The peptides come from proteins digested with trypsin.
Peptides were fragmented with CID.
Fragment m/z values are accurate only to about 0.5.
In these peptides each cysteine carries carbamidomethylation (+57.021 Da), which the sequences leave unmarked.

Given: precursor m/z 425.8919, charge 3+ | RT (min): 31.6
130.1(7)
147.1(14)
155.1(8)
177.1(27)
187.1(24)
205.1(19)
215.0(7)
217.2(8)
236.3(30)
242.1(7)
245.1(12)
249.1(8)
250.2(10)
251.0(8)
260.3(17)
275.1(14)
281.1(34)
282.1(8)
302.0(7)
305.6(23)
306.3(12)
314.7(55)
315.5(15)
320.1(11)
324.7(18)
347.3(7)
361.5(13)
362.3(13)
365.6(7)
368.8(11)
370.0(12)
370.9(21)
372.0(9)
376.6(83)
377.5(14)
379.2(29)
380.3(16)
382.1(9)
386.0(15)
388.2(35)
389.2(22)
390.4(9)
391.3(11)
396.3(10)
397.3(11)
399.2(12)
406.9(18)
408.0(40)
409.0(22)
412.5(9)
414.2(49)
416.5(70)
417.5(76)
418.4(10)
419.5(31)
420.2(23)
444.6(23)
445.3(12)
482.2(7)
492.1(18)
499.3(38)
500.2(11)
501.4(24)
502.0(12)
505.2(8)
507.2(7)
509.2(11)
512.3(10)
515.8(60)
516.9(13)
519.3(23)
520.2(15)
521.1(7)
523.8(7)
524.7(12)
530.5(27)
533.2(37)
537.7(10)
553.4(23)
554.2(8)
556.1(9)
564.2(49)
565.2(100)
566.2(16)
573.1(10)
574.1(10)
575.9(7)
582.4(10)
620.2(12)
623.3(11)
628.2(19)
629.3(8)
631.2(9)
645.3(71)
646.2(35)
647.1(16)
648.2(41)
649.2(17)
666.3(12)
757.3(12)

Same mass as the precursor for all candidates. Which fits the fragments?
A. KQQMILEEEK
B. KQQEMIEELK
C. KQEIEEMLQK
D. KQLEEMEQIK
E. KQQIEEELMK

Answer C: KQEIEEMLQK.

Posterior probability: 99%
Assignments:
mz,ion
130.1,y(1)-NH3
147.1,y(1)
275.1,y(2)
314.7,b(5)^2
324.7,y(5)^2
379.2,b(6)^2
386.0,b(3)
388.2,y(3)
482.2,b(4)-NH3
499.3,b(4)
500.2,b(4) 13C
519.3,y(4)
565.2,b(9)^2
628.2,b(5)
629.3,b(5) 13C
648.2,y(5)
649.2,y(5) 13C
757.3,b(6)